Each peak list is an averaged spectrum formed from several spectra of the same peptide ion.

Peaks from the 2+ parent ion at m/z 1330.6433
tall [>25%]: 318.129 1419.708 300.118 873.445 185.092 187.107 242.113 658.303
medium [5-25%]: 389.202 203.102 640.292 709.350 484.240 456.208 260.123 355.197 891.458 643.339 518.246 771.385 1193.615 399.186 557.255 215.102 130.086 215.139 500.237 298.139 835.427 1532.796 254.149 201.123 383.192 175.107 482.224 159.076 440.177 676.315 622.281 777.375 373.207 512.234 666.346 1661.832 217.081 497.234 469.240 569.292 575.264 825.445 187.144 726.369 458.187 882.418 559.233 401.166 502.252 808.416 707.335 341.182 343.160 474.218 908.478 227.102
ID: TTDVTGT[GG]IELPEGVEMVMPGDNIK (0.90)
Calculated monoisotopic mass: 2659.2721 Da
Matched intensity: 38%
Order taken from the database: V4-T5, T7-M16, V17-M18, P19-K24
Identified fragments: b3 at 318.129, b3-18 at 300.118, y8 at 873.445, b2-18 at 185.092, b2 at 203.102, y6 at 643.339, b5 at 518.246, b4-18 at 399.186, b6-18 at 557.255, y1-17 at 130.086, b5-18 at 500.237, internal-PEGV at 383.192, a2 at 175.107, internal-PEGVE at 512.234, internal-PGDNI at 497.234, b6 at 575.264, internal-DNI at 343.160

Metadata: Species sampled: Escherichia coli. Fragmentation = HCD.